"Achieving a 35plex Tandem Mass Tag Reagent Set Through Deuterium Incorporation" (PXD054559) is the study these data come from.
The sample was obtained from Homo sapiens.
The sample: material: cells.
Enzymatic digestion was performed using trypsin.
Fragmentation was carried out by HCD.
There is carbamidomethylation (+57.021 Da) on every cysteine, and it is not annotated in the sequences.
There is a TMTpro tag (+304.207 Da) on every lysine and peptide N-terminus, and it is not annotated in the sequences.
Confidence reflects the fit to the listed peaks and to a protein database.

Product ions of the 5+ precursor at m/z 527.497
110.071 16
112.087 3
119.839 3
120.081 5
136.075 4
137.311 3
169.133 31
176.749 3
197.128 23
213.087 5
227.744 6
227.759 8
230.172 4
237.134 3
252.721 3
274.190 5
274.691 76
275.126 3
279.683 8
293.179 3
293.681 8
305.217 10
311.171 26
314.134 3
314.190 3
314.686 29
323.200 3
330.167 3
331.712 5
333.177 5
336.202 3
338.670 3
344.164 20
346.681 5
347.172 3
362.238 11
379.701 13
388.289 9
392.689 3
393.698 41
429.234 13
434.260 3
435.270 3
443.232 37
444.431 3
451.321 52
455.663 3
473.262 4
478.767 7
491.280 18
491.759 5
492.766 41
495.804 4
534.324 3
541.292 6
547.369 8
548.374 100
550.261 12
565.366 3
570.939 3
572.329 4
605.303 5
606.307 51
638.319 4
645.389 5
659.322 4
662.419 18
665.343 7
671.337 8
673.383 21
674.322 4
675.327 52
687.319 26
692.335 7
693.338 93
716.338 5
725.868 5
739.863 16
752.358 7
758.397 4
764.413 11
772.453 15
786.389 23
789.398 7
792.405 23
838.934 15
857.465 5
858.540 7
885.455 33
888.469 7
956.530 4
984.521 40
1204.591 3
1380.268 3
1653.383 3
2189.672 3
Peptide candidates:
1. GEDSVPDTVHHVVVPVNPK (prob. 99%)
PTMs: only the fixed ones | Chemical formula: C105[13C]14H191N27[15N]4O35 | Matched intensity: 58% | Bond coverage: 13 of 18 | Observed mass: 2632.449 Da | Order not shown by the fragments: P6-H10, P15-V16
Explained peaks:
y1 451.321
y2 548.374
y2 2+ 274.691
y3 662.419
y3 2+ 331.712
y5 858.540
b1 362.238
b2 491.280
b3 606.307
b4 693.338
b5 792.405
b10 2+ 671.337
b11 2+ 739.863
b12 2+ 789.398
b13 2+ 838.934
b14 2+ 888.469
y3-NH3 645.389
y3-NH3 2+ 323.200
b4-H2O 675.327
a4 665.343
a5 764.413
int. VP-CO 169.133
int. VP 197.128
int. PD 213.087
int. VH 237.134
int. HH 275.126
int. PVN 311.171
int. PDT 314.134
int. HVV 336.202
int. HVVV 435.270
int. VHHV 473.262
int. PDTVH 550.261
int. PDTVHH 687.319
imm(H) 110.071
whole tag 305.217